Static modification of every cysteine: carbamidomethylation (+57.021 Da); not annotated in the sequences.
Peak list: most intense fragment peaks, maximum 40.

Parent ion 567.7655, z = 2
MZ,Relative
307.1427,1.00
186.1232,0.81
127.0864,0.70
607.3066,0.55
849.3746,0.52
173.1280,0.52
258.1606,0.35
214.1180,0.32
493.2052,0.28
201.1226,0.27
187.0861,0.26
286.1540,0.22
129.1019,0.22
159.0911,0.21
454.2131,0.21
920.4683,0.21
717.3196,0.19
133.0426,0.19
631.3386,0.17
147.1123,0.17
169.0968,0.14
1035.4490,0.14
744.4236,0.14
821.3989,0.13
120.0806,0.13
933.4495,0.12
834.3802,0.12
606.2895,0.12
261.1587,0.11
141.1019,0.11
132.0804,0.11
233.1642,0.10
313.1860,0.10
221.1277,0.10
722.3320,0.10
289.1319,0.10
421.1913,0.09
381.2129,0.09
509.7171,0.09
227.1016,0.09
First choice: VWNT[Formyl]LGECK
Match probability: 0.90
Modifications: formylation on T4 | Formula: C49H75N13O16S | Calculated monoisotopic mass: 1133.5175 Da | Mass error: -1.0 ppm | Cleavages seen: 6 of 8 | Species: Dictyostelium discoideum | Observed mass: 1133.516 Da | Order not fixed by the main ion series: N3-T4, G6-E7
Identified fragments:
147.1123	y1
307.1427	y2
493.2052	y4
606.2895	y5
849.3746	y7
1035.4490	y8
286.1540	b2
129.1019	y1-H2O
289.1319	y2-H2O
717.3196	y6-H2O
509.7171	y8-NH3(2+)
258.1606	a2
133.0426	imm(C(cam))
159.0911	imm(W)

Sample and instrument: The study's record names Dictyostelium discoideum and Salmonella enterica subsp. enterica serovar Typhimurium str. 14028S. The sample was digested using trypsin. Recorded with HCD fragmentation (instrument: Q Exactive).